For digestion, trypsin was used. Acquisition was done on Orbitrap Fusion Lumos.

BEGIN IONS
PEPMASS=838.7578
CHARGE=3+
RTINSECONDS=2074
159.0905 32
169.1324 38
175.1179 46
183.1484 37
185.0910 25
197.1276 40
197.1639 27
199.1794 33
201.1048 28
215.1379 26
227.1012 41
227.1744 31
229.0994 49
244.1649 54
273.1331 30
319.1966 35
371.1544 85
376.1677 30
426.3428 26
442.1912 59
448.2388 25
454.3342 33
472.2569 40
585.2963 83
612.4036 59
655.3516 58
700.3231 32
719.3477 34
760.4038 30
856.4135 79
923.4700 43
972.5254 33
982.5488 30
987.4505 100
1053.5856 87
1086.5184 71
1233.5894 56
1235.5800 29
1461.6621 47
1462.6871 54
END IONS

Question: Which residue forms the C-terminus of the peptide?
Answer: It is lysine (K).

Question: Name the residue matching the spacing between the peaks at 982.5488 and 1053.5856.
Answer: The difference is 71.0368, which corresponds to alanine (A), residue mass 71.0371.

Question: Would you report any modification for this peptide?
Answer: Yes: deamidation on N19.

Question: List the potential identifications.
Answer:
1) KVIISAPSADAPMFVMGVN[Deamidated]HETAK (very high, 99%)

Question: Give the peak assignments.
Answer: 987.4505 y9, 1053.5856 b11, 371.1544 internal-PSAD, 585.2963 y5, 856.4135 y8, 1086.5184 y10, 442.1912 internal-PSADA, 612.4036 b6, 1233.5894 y11, 229.0994 internal-PM, 1461.6621 y13, 319.1966 y3, 199.1794 internal-II-CO, 454.3342 b4, 700.3231 y6, 227.1744 internal-II, 376.1677 internal-PMF, 982.5488 b10, 201.1048 internal-PM-CO, 426.3428 a4, 185.0910 internal-PS, 448.2388 y4

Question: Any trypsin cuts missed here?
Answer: 1, namely after K1.